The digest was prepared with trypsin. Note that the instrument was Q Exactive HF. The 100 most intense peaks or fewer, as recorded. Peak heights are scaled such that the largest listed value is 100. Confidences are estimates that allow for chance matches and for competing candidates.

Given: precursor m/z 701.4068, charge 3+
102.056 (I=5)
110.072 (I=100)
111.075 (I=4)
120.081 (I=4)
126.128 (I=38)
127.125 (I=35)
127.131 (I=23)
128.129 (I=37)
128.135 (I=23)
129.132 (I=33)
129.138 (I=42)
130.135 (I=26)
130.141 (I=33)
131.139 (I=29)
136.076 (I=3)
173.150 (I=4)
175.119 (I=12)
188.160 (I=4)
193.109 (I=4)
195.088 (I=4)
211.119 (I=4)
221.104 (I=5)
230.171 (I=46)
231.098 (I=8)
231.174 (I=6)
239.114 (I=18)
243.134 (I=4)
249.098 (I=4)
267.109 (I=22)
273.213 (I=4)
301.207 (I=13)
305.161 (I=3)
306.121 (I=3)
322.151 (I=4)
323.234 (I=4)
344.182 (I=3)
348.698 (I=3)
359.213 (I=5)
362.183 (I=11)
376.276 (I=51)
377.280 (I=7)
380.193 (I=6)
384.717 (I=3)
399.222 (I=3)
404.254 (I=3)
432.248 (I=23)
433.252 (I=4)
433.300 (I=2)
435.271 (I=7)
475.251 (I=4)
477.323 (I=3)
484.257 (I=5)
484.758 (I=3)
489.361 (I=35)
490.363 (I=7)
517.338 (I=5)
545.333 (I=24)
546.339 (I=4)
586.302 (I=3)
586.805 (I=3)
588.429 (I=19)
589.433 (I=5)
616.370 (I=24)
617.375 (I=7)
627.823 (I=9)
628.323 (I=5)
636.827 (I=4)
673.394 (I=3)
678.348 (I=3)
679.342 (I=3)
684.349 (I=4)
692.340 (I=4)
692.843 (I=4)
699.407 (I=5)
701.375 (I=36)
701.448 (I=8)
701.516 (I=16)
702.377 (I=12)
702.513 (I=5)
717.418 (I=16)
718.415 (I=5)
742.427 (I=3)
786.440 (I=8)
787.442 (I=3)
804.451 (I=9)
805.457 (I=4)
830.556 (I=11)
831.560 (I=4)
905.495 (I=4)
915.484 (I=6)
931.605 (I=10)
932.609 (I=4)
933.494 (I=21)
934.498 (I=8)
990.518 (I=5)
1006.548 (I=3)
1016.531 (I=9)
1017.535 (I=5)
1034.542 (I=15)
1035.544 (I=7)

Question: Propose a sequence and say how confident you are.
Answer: (tmt)-AMIATSETHTELVIK(tmt) (99%)

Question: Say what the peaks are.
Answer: immonium E = 102.06, immonium H = 110.07, immonium H isotope = 111.08, tag reporter = 126.13, tag reporter = 127.13, tag reporter = 127.13, tag reporter = 128.13, tag reporter = 128.14, tag reporter = 129.13, tag reporter = 129.14, tag reporter = 130.14, tag reporter = 130.14, tag reporter = 131.14, TH-CO internal = 211.12, TH-H2O internal = 221.10, tag ion = 230.17, ET internal = 231.10, tag ion isotope = 231.17, TH internal = 239.11, EL internal = 243.13, a1 = 273.21, b1 = 301.21, TEL internal = 344.18, y1 = 376.28, y1 isotope = 377.28, a2 = 404.25, b2 = 432.25, b2 isotope = 433.25, y2 = 489.36, y2 isotope = 490.36, a3 = 517.34, b3 = 545.33, b3 isotope = 546.34, b9++ = 586.30, b9++ isotope = 586.81, y3 = 588.43, y3 isotope = 589.43, b4 = 616.37, b4 isotope = 617.38, b10-H2O++ = 627.82, b10-H2O++ isotope = 628.32, b10++ = 636.83, b11-H2O++ = 692.34, b11-H2O++ isotope = 692.84, b5-H2O = 699.41, b5 = 717.42, b5 isotope = 718.42, b6-H2O = 786.44, b6-H2O isotope = 787.44, b6 = 804.45, b6 isotope = 805.46, y5 = 830.56, y5 isotope = 831.56, a7 = 905.50, b7-H2O = 915.48, y6 = 931.61, y6 isotope = 932.61, b7 = 933.49, b7 isotope = 934.50, a8 = 1006.55, b8-H2O = 1016.53, b8-H2O isotope = 1017.54, b8 = 1034.54, b8 isotope = 1035.54

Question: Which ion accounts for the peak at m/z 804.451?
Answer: m/z 804.451 is due to b6, that is, the first 6 residues (AMIATS), charge 1+.

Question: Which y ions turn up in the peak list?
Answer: y1, y2, y3, y5 and y6.

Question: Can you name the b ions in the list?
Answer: b1, b2, b3, b4, b5, b6, b7, b8, b9 and b10.